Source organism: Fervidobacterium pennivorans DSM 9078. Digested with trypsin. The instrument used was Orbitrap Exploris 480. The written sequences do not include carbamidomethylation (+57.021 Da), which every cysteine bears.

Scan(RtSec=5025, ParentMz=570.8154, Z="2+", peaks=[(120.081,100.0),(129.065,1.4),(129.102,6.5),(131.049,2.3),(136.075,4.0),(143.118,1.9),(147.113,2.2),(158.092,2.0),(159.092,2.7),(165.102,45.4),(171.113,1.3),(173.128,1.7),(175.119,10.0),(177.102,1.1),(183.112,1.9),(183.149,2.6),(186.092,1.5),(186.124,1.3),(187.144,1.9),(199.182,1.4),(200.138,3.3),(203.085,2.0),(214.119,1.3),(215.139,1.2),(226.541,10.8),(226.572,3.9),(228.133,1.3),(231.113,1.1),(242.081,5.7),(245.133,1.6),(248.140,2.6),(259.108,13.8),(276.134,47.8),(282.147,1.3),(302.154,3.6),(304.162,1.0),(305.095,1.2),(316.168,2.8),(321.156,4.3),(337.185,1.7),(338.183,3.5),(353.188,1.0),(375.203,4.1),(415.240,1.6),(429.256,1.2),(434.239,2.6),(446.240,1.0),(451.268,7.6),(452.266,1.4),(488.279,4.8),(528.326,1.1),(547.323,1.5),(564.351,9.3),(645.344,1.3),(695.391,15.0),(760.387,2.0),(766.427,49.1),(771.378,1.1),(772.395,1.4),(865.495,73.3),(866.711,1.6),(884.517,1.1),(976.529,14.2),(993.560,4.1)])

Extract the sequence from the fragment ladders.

Neutral mass 1139.616 Da (precursor m/z 570.8154, 2+).

y ions read from the C-terminal end; the starting point is water plus a proton (19.018):
y1 175.119: +156.101 = R
y2 338.183: +163.064 = Y
y3 451.268: +113.085 = L/I
y4 564.351: +113.083 = L/I
y5 695.391: +131.040 = M
y6 766.427: +71.036 = A
y7 865.495: +99.068 = V
y8 993.560: +128.065 = Q
Difference between MH+ and the last y ion: 147.06 = F

Reading from the N-terminal end, the b series starts at a proton (1.007):
b2 276.134: +275.127 = tentatively F + Q, or K + M(+15.99), order unknown
b3 375.203: +99.069 = V
b4 446.240: +71.037 = A

The matched sequence, FQVAMLLYR, has a theoretical mass of 1139.616 Da. Caveat: nothing in these steps tells L from I.

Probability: 99%
Ions assigned:
  120.081 imm F
  136.075 imm Y
  143.118 int. VA-CO
  158.092 y1-NH3
  171.113 int. VA
  175.119 y1
  200.138 int. QV-CO
  203.085 int. AM
  228.133 int. QV
  245.133 int. ML
  248.140 a2
  259.108 b2-NH3
  276.134 b2
  302.154 int. VAM
  316.168 int. AML
  321.156 y2-NH3
  338.183 y2
  375.203 b3
  415.240 int. VAML
  429.256 int. AMLL
  434.239 y3-NH3
  446.240 b4
  451.268 y3
  547.323 y4-NH3
  564.351 y4
  695.391 y5
  766.427 y6
  865.495 y7
  976.529 y8-NH3
  993.560 y8